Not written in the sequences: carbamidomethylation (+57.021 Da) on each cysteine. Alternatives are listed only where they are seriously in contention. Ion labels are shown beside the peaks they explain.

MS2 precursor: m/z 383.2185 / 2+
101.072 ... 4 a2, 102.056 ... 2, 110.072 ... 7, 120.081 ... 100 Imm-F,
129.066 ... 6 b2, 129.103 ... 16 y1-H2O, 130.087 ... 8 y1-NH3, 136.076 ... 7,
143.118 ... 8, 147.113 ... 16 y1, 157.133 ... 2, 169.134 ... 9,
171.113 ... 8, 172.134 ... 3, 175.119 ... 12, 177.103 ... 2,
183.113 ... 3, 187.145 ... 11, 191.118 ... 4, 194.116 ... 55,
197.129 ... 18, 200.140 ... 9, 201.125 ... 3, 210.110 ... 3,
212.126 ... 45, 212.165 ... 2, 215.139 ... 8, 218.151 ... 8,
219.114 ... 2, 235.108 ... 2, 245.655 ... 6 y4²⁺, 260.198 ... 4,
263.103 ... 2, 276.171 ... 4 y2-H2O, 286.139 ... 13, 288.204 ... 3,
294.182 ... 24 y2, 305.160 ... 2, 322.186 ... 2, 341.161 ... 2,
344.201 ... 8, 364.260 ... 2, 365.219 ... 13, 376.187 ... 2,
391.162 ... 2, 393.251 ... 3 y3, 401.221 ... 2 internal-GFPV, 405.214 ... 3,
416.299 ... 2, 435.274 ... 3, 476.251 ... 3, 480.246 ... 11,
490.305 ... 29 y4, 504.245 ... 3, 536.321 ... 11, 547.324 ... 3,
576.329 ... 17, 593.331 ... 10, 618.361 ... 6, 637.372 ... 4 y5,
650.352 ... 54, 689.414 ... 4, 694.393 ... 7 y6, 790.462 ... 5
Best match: AGFPVFK
Certainty: near certain
Other contenders: none
Modified residues: none; Formula: C39H56N8O8; Error: +0.4 ppm; Source protein: Proline dehydrogenase (Tb07.8P12.290, Q57U33); Taxon: Trypanosoma brucei; Measured neutral mass: 764.422 Da; Order not shown by the fragments: none

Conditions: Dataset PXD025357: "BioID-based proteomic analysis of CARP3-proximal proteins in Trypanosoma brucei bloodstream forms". organism=Trypanosoma brucei. The study asks which proteins lie close to the flagellar tip protein CARP3, which is needed for social motility and tsetse fly salivary gland colonization in Trypanosoma brucei. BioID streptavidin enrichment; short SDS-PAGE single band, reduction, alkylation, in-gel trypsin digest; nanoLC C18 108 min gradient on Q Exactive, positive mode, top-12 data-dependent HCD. Recorded for this sample: material: cells; time: bloodstream form. Digestion was done with trypsin. Mass spectrometer used: Q Exactive. Multiply charged fragments may be listed at their singly charged m/z, since the data were charge-deconvoluted.